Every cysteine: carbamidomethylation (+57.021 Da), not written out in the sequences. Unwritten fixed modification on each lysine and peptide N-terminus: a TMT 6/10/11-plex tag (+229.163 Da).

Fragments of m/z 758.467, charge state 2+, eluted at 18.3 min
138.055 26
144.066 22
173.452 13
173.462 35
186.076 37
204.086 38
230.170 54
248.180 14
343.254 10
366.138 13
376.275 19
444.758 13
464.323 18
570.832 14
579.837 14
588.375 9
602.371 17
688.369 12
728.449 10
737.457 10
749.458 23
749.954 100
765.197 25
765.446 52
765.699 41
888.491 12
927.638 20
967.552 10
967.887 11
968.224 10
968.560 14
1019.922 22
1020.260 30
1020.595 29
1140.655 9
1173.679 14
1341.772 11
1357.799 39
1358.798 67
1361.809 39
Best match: LNLSTRPEK
Assignment confidence: fairly confident
Molecular formula: C61[13C]8H120N16[15N]2O19; Intensity explained: 27%; Backbone bonds with an ion: 3 of 8; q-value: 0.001; Source protein: Threonine--tRNA ligase 1, cytoplasmic (TARS1, P26639); Residues: 496-504; Measured neutral mass: 1514.919 Da; Order not fixed by the main ion series: N2-R6, P7-E8
What each peak is:
- y1, 376.275
- y3, 602.371
- y8, 1173.679
- b1, 343.254
- b8, 1140.655
- b8++, 570.832
- p-H2O++, 749.458
- p-NH3++, 749.954
- whole tag, 230.170

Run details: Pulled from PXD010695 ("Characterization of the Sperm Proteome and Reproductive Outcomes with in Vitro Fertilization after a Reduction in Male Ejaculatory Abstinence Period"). Species: Homo sapiens. Experimental condition: material: sperm from semen; clinical group: normal. Digestion protease: trypsin. The instrument was Orbitrap Fusion, and the fragmentation method was HCD.